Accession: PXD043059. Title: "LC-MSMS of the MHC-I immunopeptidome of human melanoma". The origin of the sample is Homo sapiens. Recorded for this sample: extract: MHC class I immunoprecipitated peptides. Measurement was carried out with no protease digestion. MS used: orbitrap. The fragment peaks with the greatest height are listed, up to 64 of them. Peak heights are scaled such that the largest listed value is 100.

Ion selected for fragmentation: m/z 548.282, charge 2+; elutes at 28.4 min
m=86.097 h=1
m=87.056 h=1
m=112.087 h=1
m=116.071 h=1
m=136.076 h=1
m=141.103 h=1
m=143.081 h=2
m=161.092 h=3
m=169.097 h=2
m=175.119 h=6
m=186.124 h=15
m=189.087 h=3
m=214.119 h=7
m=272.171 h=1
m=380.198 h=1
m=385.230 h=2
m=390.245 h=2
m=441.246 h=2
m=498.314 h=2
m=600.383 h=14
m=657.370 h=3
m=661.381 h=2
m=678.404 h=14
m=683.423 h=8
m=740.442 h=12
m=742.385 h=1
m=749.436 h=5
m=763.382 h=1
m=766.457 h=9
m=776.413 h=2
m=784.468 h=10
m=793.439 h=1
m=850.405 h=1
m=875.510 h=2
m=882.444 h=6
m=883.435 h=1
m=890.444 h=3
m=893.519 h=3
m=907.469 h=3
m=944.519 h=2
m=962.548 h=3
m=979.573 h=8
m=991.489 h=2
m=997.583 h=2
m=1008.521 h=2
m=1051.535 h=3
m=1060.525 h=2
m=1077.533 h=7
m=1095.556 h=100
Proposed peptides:
- STNDYIRAR (0.99)
PTMs: none
Monoisotopic mass: 1094.5469 Da
Matched intensity: 53%
Bonds covered: 6 of 8
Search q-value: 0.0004
From protein: CKLF-like MARVEL transmembrane domain-containing protein 4 (CMTM4, Q8IZR5)
Residues: 183-191
Observed mass: 1094.549 Da
Order not shown by the fragments: Y5-R7
Fragment assignments:
  86.097 imm. L/I
  87.056 imm. N
  112.087 imm. R-17
  136.076 imm. Y
  161.092 a_2
  175.119 y_1
  189.087 b_2
  385.230 y_3-17
  498.314 y_4-17
  661.381 y_5-17
  678.404 y_5
  776.413 y_6-17
  793.439 y_6
  850.405 b_7
  890.444 y_7-17
  907.469 y_7
  991.489 y_8-17
  1008.521 y_8
  1095.556 precursor